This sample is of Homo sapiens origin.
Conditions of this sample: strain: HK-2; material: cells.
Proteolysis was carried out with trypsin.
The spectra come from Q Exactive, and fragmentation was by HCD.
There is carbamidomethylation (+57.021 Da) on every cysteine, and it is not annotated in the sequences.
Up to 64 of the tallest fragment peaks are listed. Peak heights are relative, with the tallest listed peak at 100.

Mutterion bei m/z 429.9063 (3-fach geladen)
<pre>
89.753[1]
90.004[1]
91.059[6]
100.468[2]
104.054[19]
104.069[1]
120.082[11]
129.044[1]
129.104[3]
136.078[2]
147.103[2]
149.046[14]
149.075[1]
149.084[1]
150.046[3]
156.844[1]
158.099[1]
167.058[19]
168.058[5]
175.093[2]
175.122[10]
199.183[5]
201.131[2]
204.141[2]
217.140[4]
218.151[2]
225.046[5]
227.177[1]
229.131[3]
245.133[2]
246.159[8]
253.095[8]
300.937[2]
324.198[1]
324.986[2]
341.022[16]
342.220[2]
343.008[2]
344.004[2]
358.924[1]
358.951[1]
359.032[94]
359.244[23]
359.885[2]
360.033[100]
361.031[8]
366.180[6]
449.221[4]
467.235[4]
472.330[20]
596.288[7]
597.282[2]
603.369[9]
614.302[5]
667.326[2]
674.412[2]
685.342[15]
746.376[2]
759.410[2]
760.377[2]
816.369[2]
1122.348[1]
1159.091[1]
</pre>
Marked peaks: 175.122 = y1, 246.159 = y2, 359.244 = y3, 472.330 = y4, 603.369 = y5, 674.412 = y6, 253.095 = b2, 366.180 = b3, 467.235 = b4, 614.302 = b5, 685.342 = b6, 816.369 = b7, 229.131 = y2-NH3, 342.220 = y3-NH3, 449.221 = b4-H2O, 596.288 = b5-H2O, 667.326 = b6-H2O, 104.054 = imm M, 120.082 = imm F
Best match: DHITFAMLLAR
Chance of being right: 99%
PTMs: none | Theoretical neutral mass: 1286.6805 Da | Precursor error: +12.8 ppm | Matched intensity: 33% | Protein's organism: Homo sapiens | Precursor neutral mass: 1286.697 Da | Termini: one end was not made by the enzyme